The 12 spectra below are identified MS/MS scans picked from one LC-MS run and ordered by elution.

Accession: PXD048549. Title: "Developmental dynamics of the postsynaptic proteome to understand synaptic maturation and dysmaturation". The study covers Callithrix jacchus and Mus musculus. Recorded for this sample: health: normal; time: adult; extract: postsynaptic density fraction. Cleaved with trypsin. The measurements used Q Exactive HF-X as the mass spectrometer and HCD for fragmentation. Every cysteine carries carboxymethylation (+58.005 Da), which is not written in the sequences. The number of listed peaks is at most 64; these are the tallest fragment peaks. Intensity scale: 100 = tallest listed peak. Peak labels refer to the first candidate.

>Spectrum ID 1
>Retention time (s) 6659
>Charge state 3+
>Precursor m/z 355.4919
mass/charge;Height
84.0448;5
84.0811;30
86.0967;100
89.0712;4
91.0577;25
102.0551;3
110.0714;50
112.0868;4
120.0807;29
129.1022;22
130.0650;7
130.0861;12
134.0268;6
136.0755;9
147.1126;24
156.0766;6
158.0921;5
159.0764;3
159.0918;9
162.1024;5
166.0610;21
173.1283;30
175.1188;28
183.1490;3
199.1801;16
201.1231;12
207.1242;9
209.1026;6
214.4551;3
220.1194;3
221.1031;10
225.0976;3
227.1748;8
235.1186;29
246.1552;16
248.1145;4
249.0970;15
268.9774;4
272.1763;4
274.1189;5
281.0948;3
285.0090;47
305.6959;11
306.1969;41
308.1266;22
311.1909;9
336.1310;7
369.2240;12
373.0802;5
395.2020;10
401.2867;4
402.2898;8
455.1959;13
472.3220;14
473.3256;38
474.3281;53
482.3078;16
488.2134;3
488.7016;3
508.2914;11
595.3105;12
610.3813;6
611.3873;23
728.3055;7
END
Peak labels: y1 +K = 147.1126, y2 +C = 308.1266, y3 +F = 455.1959, y5 +SW = 728.3055, y1-H2O = 129.1022, y1-NH3 = 130.0861, y7-H2O^2 = 488.2134, y7-NH3^2 = 488.7016, immonium Q-NH3 = 84.0448, immonium K-NH3 = 84.0811, immonium H = 110.0714, immonium F = 120.0807, immonium W = 159.0918
Proposed peptide: AQHSWFCK (99%)
Order not shown by the fragments: A1-H3, S4-W5

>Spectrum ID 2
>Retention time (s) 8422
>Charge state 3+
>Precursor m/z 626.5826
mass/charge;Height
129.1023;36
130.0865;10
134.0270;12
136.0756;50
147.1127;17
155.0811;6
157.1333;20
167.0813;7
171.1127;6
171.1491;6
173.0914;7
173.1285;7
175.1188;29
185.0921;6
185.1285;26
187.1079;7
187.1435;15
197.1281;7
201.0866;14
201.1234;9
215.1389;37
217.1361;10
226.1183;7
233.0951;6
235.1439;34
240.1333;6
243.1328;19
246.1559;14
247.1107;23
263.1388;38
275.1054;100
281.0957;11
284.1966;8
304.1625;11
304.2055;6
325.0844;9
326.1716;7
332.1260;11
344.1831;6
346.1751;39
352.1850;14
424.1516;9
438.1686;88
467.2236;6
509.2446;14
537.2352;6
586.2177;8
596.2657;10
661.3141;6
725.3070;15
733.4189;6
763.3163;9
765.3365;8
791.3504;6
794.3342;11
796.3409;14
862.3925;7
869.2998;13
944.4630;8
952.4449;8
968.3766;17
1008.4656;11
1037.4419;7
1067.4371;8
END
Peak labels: y1 +R = 175.1188, y2 +E = 304.1625, y3 +Y = 467.2236, y4 +E = 596.2657, y5 +E = 725.3070, y6 +A = 796.3409, a2 = 281.0957, immonium Y = 136.0756
Proposed peptide: FCNKDCPGTAEEYER (90%)
Order not shown by the fragments: F1-T9

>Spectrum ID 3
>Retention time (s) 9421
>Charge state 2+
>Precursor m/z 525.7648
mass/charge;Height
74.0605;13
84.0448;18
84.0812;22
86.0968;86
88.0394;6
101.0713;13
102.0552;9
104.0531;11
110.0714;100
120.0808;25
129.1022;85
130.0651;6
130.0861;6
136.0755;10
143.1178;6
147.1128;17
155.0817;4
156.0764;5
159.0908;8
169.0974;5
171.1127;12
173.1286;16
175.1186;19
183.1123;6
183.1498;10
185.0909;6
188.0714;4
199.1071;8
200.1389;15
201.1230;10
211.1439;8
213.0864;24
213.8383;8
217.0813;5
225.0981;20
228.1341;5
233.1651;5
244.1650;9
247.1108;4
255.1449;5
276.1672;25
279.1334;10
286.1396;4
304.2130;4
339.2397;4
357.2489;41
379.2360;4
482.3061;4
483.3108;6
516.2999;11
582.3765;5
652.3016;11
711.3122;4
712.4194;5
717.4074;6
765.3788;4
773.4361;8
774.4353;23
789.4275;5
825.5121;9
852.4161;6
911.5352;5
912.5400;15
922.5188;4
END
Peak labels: y1 +R = 175.1186, y2 +T = 276.1672, y6 = 652.3016, y7 +L = 765.3788, y8 +S = 852.4161, b2 +TP = 199.1071, b3 +S = 286.1396, a1 = 74.0605, a2 = 171.1127, immonium L/I = 86.0968, immonium D = 88.0394, immonium F = 120.0808
Proposed peptide: TPSLGFGDTR (99%)
Protein: Sperm antigen with calponin homology and coiled-coil domains 1 (SPECC1, F7INP3); Species: Callithrix jacchus; Order not shown by the fragments: T1-P2, G5-D8

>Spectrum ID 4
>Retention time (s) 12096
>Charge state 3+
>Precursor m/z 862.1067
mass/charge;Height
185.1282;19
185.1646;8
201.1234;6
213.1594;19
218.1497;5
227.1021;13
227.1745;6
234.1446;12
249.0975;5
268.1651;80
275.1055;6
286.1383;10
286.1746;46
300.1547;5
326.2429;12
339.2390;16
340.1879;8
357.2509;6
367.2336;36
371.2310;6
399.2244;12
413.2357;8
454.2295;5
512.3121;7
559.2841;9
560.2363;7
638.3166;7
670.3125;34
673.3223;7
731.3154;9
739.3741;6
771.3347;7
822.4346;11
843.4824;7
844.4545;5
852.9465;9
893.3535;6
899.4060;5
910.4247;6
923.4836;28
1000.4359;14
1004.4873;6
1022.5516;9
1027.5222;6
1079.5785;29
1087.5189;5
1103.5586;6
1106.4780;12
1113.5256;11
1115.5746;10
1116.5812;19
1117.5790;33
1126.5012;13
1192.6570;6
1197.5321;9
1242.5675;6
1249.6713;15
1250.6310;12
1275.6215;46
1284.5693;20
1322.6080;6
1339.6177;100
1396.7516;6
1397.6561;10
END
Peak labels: y2 +AK = 218.1497, y7 = 822.4346, y8 +T = 923.4836, y9 +V = 1022.5516, y10 +G = 1079.5785, y11 +L = 1192.6570, y12 +G = 1249.6713, y13 +F = 1396.7516, b7 = 731.3154, b10 +KVE = 1087.5189, y2-NH3 = 201.1234
Proposed peptide: KTEEAGDKVETFGLGVTYEQALAK (90%)
Protein: Microtubule-associated protein (MAP2, A0A2R8P7U8); Species: Callithrix jacchus; Order not shown by the fragments: K1-D7, K8-E10, Y18-L22, A23-K24
Probable co-eluting peptide: ALTVPELTQQM[+15.9949]FDSK [z=2] - b2 = 185.1282, y2 = 234.1446, b3 = 286.1746, y6 = 771.3347, y8 = 1000.4359, y9 = 1113.5256, y10 = 1242.5675, y11 = 1339.6177

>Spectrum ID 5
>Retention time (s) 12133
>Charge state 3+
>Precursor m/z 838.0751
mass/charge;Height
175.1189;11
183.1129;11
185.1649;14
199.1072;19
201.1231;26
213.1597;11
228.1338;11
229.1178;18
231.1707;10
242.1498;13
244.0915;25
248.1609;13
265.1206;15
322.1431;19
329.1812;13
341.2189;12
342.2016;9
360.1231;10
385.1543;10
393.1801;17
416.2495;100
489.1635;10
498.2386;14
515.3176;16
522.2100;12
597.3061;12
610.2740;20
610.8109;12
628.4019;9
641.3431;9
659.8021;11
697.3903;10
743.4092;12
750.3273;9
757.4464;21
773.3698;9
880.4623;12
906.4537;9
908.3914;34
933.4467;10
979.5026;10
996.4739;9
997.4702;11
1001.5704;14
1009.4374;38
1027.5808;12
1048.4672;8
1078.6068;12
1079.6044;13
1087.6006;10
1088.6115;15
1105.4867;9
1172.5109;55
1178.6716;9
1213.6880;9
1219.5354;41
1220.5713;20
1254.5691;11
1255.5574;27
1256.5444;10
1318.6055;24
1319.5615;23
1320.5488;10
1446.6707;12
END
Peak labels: y2 +TK = 248.1609, y4 +PA = 416.2495, y5 +V = 515.3176, y6 +I = 628.4019, y7 +E = 757.4464, y10 +GNV = 1027.5808, y12 +SV = 1213.6880, y18^2 = 906.4537, b2 +LD = 229.1178, a2 = 201.1231, internal VEI = 342.2016, internal PTC = 360.1231
Proposed peptide: LDPTCLGM[+15.9949]ADHASVGNVEIVPATK (90%)
Protein: G protein-regulated inducer of neurite outgrowth 1 (GPRIN1, F7CTE5); Species: Callithrix jacchus; Order not shown by the fragments: L1-D2, P3-L6, G7-A12, S13-V14, G15-V17, P21-A22, T23-K24

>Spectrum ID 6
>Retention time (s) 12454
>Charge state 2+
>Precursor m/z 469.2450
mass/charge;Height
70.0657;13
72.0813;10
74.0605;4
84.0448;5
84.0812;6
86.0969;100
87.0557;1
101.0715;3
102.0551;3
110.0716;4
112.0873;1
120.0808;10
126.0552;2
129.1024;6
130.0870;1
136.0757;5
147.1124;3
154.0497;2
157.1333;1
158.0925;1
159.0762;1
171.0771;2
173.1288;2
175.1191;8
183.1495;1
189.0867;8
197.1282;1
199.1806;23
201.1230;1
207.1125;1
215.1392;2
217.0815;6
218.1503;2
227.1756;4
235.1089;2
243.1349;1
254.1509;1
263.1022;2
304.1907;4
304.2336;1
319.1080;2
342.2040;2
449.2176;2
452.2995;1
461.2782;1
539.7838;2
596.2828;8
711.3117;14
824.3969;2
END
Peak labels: y1 +R = 175.1191, y3 +LC = 449.2176, y4 +F = 596.2828, y5 +D = 711.3117, y6 +L = 824.3969, b2 +LL = 227.1756, b3 +D = 342.2040, y1-NH3 = 158.0925, y2-NH3 = 319.1080, a2 = 199.1806, internal DF-CO = 235.1089, internal DF = 263.1022, immonium L/I = 86.0969, immonium R-NH3 = 112.0873, immonium F = 120.0808
Proposed peptide: LLDFLCR (95%)
Order not shown by the fragments: L5-C6

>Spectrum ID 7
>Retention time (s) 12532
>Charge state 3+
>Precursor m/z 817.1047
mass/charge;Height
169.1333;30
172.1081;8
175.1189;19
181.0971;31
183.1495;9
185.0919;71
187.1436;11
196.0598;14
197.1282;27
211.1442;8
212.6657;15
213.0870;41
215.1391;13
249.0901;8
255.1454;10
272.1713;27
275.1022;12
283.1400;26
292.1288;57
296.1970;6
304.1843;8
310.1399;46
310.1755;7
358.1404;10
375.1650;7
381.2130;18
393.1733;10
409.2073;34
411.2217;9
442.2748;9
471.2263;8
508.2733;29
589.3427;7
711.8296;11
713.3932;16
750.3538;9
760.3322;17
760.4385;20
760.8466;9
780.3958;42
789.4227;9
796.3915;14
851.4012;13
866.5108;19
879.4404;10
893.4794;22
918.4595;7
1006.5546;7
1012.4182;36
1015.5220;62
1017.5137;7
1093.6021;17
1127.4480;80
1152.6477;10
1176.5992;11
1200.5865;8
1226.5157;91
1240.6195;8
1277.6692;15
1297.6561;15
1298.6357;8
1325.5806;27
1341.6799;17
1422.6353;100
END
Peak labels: y1 +R = 175.1189, y6 = 789.4227, y7 +E = 918.4595, y8 +P = 1015.5220, y8^2 = 508.2733, y10 +GQ = 1200.5865, y11 +P = 1297.6561, b2 +LP = 211.1442, b7 = 760.4385, b11 = 1152.6477, a2 = 183.1495
Proposed peptide: LPLALHDPPPTPGQPEEMQLLR (90%)
Protein: P2X purinoceptor (P2RX7, F7HRX1); Species: Callithrix jacchus; Order not shown by the fragments: L1-P2, L3-D7, P8-T11, G13-Q14, E17-L21

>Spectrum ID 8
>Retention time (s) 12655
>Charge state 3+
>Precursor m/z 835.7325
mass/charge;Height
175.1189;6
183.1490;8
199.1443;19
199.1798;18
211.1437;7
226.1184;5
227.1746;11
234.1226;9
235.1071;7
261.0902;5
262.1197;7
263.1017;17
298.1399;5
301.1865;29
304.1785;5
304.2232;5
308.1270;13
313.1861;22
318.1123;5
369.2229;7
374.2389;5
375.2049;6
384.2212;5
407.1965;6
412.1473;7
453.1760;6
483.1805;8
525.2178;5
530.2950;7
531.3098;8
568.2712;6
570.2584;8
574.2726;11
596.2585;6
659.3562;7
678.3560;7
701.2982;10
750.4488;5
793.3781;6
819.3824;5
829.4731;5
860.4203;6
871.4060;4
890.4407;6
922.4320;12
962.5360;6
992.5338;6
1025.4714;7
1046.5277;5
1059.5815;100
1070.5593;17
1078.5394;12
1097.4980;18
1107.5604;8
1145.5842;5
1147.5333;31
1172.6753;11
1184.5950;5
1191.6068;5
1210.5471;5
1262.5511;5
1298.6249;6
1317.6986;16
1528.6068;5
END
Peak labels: y2 +CK = 308.1270, y3 +V = 407.1965, y4 +Y = 570.2584, y5 +M = 701.2982, y7 +AV = 871.4060, y9 +PE = 1097.4980, b2 +VV = 199.1443, b3 +N = 313.1861, b4 +A = 384.2212
Proposed peptide: VVNAPIFHVNSDDPEAVMYVCK (90%)
Order not shown by the fragments: P5-D13, P14-E15, A16-V17, C21-K22

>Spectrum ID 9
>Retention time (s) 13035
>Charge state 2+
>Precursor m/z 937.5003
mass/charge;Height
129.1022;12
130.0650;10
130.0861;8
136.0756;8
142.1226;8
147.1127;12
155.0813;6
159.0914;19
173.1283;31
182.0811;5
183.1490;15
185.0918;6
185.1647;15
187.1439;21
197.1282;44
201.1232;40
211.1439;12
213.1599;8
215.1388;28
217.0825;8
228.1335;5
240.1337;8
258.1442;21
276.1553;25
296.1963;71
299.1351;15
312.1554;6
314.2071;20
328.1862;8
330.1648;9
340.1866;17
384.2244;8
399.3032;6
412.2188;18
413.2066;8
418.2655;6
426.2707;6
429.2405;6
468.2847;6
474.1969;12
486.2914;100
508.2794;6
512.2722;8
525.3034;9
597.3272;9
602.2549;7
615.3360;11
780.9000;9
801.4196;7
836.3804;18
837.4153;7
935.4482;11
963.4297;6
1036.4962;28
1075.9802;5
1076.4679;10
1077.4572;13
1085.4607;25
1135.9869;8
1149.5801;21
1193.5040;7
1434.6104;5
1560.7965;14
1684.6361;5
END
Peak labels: y1 +K = 147.1127, y4 +GTL = 418.2655, y7 +CQE = 836.3804, y8 +V = 935.4482, y9 +T = 1036.4962, y10 +L = 1149.5801, y14 = 1560.7965, y14^2 = 780.9000, b2 +SI = 201.1232, b3 +L = 314.2071, y1-H2O = 129.1022, y1-NH3 = 130.0861, b3-H2O = 296.1963, a2 = 173.1283, internal PSN = 299.1351, internal LPSN = 412.2188, internal PSNLL = 525.3034
Proposed peptide: SILPSNLLTVCQEGTLK (99%)
Order not shown by the fragments: S1-I2, P4-L7, C11-E13, G14-L16

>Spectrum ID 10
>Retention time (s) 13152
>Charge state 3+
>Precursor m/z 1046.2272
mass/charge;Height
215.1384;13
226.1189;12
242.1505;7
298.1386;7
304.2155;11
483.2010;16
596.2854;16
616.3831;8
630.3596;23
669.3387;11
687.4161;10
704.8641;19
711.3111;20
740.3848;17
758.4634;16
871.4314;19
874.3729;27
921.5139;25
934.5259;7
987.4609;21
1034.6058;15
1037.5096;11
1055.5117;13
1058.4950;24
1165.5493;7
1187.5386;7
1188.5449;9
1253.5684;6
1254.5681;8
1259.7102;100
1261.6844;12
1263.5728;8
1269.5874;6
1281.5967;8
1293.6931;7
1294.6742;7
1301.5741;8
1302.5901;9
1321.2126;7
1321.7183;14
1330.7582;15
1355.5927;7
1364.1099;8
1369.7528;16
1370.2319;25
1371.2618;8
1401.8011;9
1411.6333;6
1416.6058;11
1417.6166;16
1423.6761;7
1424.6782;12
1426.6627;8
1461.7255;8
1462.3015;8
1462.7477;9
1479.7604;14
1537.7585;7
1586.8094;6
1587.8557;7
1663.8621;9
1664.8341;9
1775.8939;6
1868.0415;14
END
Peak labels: y5 = 616.3831, y6 +A = 687.4161, y7 +A = 758.4634, y8 +Y = 921.5139, y9 +L = 1034.6058, y11 +PQ = 1259.7102, y11^2 = 630.3596, y12 +A = 1330.7582, y13 +A = 1401.8011, y18 = 1868.0415, y18^2 = 934.5259, y25^2 = 1321.2126, y26^2 +P = 1369.7528, b2 +TL = 215.1384, b14 = 1479.7604, b14^2 = 740.3848, internal LAG = 242.1505, y25^2+i = 1321.7183
Proposed peptide: TLPSPPPEEAHLPLAGQAAPQLYAASLLQR (90%)
Protein: Bassoon presynaptic cytomatrix protein (BSN, F6T4B8); Species: Callithrix jacchus; Order not shown by the fragments: T1-L2, P3-S4, P6-L12, P13-L14, A15-Q17, P20-Q21, S26-R30

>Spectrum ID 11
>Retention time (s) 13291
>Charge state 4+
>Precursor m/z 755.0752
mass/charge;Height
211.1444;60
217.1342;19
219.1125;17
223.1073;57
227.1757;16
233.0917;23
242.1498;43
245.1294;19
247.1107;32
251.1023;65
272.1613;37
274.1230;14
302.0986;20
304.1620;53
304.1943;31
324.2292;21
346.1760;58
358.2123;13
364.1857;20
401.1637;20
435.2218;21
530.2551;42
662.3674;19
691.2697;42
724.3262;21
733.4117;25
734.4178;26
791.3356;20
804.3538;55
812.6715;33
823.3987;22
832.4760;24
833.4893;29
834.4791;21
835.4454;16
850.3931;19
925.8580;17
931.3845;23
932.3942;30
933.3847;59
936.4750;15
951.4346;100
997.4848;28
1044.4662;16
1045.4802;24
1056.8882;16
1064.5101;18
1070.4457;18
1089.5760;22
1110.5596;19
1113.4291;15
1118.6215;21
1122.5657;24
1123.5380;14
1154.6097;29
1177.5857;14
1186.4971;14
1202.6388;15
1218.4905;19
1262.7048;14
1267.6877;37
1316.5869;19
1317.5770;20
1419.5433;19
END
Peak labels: y2 +ER = 304.1620, y4 +PE = 530.2551, y5 +C = 691.2697, y6 +L = 804.3538, y8 +HE = 1070.4457, y11 +SCT = 1419.5433, y14^2 +HFM[+15.9949] = 925.8580, y16^2 +CT = 1056.8882, y17^2 +L = 1113.4291, y19^2 +PL = 1218.4905, y19^3 = 812.6715, b2 +YS = 251.1023, b3 +I = 364.1857, b4 +A = 435.2218, y19-CH4SO^2 = 1186.4971, b2-H2O = 233.0917, b3-H2O = 346.1760, a2 = 223.1073, internal SIA = 272.1613, internal PLL = 324.2292, internal FPL = 358.2123
Proposed peptide: YSIAFPLLCTHFM[+15.9949]SCTHELCPEER (99%)
Order not shown by the fragments: Y1-S2, P6-L7, C9-T10, H11-M13, S14-T16, H17-E18, P21-E22, E23-R24

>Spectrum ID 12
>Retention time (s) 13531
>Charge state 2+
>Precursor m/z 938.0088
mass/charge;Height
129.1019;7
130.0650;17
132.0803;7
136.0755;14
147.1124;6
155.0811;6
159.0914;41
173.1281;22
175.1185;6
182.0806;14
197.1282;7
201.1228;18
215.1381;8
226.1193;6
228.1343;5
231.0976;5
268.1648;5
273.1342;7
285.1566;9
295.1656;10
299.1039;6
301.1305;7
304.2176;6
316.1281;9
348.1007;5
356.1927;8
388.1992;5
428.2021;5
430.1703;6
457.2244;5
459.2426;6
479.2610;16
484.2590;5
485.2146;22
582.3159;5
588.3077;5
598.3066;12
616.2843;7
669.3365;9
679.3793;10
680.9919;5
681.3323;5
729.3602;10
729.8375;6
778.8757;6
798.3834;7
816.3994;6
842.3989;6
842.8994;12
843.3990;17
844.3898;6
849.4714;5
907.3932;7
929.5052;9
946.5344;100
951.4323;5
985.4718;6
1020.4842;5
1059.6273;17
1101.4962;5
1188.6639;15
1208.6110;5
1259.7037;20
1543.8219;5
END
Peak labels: y1 +K = 147.1124, y4 +NFA = 479.2610, y6 +SI = 679.3793, y8 +GL = 849.4714, y9 +P = 946.5344, y10 +I = 1059.6273, y11 +E = 1188.6639, y12 +A = 1259.7037, y16 = 1543.8219, b2 +SI = 201.1228, b9 = 816.3994, y1-H2O = 129.1019, b5-H2O = 428.2021, b6-H2O = 485.2146, b7-H2O = 598.3066, b8-H2O = 669.3365, b9-H2O = 798.3834, a2 = 173.1281, parent-NH3^2 = 929.5052, internal PG = 155.0811, internal IN = 228.1343, internal IPG = 268.1648, internal GGGL = 285.1566
Proposed peptide: SIMGGGLAEIPGLSINFAK (99%)
Protein: Peroxisomal multifunctional enzyme type 2 (HSD17B4, A0A2R8NEI3); Species: Callithrix jacchus; Order not shown by the fragments: S1-I2, G4-L7, G12-L13, S14-I15, N16-A18